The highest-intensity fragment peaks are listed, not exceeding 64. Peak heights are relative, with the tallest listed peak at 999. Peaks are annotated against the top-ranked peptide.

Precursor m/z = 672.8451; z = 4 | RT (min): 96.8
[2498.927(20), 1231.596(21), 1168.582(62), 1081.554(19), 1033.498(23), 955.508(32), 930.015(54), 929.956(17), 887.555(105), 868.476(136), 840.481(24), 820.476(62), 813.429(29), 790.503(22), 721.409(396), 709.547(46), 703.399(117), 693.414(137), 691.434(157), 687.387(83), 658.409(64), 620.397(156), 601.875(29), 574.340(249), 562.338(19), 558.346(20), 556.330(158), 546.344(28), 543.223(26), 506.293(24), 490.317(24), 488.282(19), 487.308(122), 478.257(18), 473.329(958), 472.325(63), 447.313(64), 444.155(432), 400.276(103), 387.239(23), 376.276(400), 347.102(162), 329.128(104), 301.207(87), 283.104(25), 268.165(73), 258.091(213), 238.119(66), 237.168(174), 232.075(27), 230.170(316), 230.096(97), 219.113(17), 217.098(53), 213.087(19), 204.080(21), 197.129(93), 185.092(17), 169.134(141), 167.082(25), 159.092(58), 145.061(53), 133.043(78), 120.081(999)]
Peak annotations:
- y(1) +K[+229.1629], 376.276
- y(2) +P, 473.329
- y(2)^2, 237.168
- y(3) +F, 620.397
- y(4) +A, 691.434
- y(5) +V, 790.503
- y(6) +P, 887.555
- b(1) +[+229.1629]-A, 301.207
- b(2) +V, 400.276
- b(3) +S, 487.308
- b(4) +S, 574.340
- b(5) +F, 721.409
- b(6) +F, 868.476
- b(7) +S, 955.508
- y(5)-NH3^2, 387.239
- b(4)-H2O, 556.330
- b(5)-H2O, 703.399
- b(9)-H2O, 1081.554
- a(4), 546.344
- a(5), 693.414
- a(6), 840.481
- internal-SG, 145.061
- internal-VP-CO, 169.134
- internal-DP-CO, 185.092
- internal-VP, 197.129
- internal-C[+57.0215]A-CO, 204.080
- internal-DP, 213.087
- internal-AF, 219.113
- internal-PC[+57.0215]-CO, 230.096
- internal-C[+57.0215]A, 232.075
- internal-PC[+57.0215], 258.091
- internal-PVA, 268.165
- internal-PC[+57.0215]A, 329.128
- internal-C[+57.0215]AD, 347.102
- internal-PC[+57.0215]AD, 444.155
- immonium F, 120.081
- immonium C(cam), 133.043
- intact tag, 230.170
Ranked matches: {"[+229.1629]-AVSSFFSGSC[+57.0215]VPC[+57.0215]ADPVAFPK[+229.1629]": 0.99}
Modifications: a TMT 6/10/11-plex tag on the N-terminus, carbamidomethylation on C10, carbamidomethylation on C13 and a TMT 6/10/11-plex tag on K21
Chemical formula: C116[13C]8H188N26[15N]2O34S2
Precursor error: +0.7 ppm
Order taken from the database: G8-D15

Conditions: Sampled organism(s): Mus musculus. Mice were colonized from birth with the minimal microbiota Oligo-MM with or without Extibacter muris and fed a low-fat or high-fat diet for eight weeks. Liver proteomes were measured by TMT-labelled untargeted proteomics to assess the effect of E. muris colonization. Sample conditions: material: liver. Proteolysis was carried out with trypsin. The instrument in this experiment was Q Exactive HF.